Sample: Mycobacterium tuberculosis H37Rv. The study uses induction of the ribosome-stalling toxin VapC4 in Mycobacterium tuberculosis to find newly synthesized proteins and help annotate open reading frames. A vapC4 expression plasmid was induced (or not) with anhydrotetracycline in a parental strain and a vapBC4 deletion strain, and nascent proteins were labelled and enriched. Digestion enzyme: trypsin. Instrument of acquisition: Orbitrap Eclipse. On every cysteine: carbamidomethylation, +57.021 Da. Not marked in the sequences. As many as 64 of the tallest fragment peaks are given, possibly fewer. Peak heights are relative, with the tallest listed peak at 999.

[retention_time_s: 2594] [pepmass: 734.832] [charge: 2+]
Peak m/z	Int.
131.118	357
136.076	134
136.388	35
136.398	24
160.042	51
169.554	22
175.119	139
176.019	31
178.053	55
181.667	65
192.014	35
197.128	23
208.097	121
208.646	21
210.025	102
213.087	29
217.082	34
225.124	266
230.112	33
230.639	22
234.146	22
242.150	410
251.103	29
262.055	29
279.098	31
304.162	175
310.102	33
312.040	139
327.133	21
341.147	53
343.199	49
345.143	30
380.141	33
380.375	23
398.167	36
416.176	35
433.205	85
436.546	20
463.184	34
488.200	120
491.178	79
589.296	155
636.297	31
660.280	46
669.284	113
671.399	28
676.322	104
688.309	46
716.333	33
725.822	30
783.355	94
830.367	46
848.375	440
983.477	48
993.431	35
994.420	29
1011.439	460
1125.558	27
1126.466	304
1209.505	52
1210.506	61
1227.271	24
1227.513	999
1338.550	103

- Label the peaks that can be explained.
  175.119 (y1 +R), 304.162 (y2 +E), 433.205 (y3 +E), 589.296 (y5 +GV), 676.322 (y6 +S), 848.375 (y8 +DG), 1011.439 (y9 +Y), 1126.466 (y10 +D), 1227.513 (y11 +T), 242.150 (b2 +LQ), 343.199 (b3 +T), 416.176 (y3-NH3), 830.367 (y8-H2O), 993.431 (y9-H2O), 994.420 (y9-NH3), 1209.505 (y11-H2O), 1338.550 (y12-NH3), 669.284 (y12-H2O++), 225.124 (b2-NH3), 725.822 (precursor-H2O++), 217.082 (TD internal), 230.112 (QT internal), 251.103 (DY-CO internal), 279.098 (DY internal), 327.133 (QTD-H2O internal), 345.143 (QTD internal), 136.076 (imm Y), 1210.506 (y11-H2O isotope)

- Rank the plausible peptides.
  LQTDYDGSGVEER
Confidence: confident
Not ruled out: none